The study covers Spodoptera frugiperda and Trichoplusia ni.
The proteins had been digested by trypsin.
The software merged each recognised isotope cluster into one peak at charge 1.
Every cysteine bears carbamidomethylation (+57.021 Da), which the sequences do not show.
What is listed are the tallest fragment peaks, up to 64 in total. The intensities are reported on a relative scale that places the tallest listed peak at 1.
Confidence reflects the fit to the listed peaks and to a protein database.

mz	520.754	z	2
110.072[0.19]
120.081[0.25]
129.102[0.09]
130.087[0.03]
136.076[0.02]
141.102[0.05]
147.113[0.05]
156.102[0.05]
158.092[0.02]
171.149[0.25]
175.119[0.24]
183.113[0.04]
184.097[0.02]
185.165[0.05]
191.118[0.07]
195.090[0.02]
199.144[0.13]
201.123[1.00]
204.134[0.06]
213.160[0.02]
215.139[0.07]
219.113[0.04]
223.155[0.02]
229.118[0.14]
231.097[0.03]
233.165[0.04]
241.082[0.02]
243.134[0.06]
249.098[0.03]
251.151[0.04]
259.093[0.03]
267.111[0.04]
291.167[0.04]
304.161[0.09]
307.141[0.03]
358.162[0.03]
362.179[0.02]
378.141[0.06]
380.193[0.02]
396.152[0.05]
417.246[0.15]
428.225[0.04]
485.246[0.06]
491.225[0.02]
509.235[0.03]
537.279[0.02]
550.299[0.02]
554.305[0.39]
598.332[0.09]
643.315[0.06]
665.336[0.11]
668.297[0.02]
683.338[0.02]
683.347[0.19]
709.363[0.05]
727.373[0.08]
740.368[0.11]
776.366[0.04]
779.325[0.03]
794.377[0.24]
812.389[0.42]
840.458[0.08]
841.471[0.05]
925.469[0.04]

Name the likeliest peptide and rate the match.
DIEEHLER (99%)

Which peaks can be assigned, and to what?
110.072  imm H
158.092  y_1-NH3
175.119  y_1
201.123  a_2
215.139  IE-CO internal
223.155  HL-CO internal
229.118  b_2
231.097  EE-CO internal
241.082  EE-H2O internal
243.134  IE internal
249.098  EH-H2O internal
251.151  HL internal
259.093  EE internal
267.111  EH internal
304.161  y_2
358.162  b_3
378.141  EEH-H2O internal
380.193  EHL internal
396.152  EEH internal
417.246  y_3
509.235  IEEH internal
537.279  y_4-NH3
554.305  y_4
665.336  y_5-H2O
683.347  y_5
794.377  y_6-H2O
812.389  y_6
925.469  y_7

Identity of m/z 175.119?
m/z 175.119 is labelled y_1, which refers to the last residue (R), charge 1+.

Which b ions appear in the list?
b2 and b3.